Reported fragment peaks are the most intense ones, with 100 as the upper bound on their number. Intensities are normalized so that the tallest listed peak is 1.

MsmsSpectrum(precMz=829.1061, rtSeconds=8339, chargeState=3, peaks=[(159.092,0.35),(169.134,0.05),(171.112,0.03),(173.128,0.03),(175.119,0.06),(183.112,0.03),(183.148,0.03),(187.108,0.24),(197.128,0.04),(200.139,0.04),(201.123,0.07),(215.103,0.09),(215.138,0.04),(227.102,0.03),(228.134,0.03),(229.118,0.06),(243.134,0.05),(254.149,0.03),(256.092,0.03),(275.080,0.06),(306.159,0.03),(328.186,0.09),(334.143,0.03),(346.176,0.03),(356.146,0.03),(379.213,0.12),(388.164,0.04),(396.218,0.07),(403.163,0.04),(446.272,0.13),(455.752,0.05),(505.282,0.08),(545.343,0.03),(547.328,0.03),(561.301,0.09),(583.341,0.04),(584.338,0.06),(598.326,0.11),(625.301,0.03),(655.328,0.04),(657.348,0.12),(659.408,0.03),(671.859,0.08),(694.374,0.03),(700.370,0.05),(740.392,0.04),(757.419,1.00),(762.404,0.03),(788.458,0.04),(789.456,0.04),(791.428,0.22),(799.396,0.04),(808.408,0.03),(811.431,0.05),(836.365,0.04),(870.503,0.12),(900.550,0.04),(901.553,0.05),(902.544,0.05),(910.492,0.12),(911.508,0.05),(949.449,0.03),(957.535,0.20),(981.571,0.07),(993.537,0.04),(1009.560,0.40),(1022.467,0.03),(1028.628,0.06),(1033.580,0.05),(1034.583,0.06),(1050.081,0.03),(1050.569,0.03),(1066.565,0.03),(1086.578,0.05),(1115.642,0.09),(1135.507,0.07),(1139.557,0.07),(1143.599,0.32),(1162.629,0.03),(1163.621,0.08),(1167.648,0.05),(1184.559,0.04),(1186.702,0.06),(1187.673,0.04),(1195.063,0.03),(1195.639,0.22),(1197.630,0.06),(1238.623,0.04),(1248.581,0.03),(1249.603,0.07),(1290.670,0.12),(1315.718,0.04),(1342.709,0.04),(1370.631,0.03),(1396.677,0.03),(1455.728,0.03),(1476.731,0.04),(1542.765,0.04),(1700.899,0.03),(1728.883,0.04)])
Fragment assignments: 175.119 y1+ | 446.272 y4+ | 561.301 y5+ | 757.419 y7+ | 379.213 y7++ | 870.503 y8+ | 957.535 y9+ | 1086.578 y10+ | 1143.599 y11+ | 1290.670 y12+ | 275.080 b3+ | 388.164 b4+ | 657.348 b6+ | 811.431 b8+ | 910.492 b9+ | 455.752 b9++ | 1009.560 b10+ | 505.282 b10++ | 1195.639 b11+ | 598.326 b11++ | 1342.709 b12+ | 671.859 b12++ | 700.370 b13++ | 808.408 b15++ | 1728.883 b16+ | 740.392 y7-NH3+ | 799.396 b15-H2O++ | 981.571 a10+ | 1167.648 a11+ | 1700.899 a16+ | 169.134 int. PV-CO | 171.112 int. GL | 173.128 int. SL-CO | 183.112 int. SL-H2O | 187.108 int. VD-CO | 197.128 int. PV | 201.123 int. SL | 215.103 int. VD | 228.134 int. GGL | 254.149 int. PGV | 159.092 imm. W
Shortlist:
* C[+57.0215]GGLLRPGVVWFGESLPVDALSR [0.99]
Chemical formula: C112H177N31O31S; Calculated mass: 2484.2947 Da; Error: +0.7 ppm; Explained intensity: 64%; Bond coverage: 15 of 22; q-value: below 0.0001; Order not shown by the fragments: C1-G3, L5-R6, P7-G8, P17-V18, A20-S22

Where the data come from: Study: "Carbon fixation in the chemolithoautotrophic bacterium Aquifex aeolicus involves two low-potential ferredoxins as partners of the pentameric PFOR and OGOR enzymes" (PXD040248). Sample source (organism): Aquifex aeolicus. Sample conditions: strain: VF5; material: cells; medium: SME mineral medium with thiosulfate under H2/CO2; time: late exponential phase; extract: total protein extract (5% SDS), S-Trap digestion. The peptides result from digestion with trypsin. Recorded with HCD fragmentation (instrument: Q Exactive).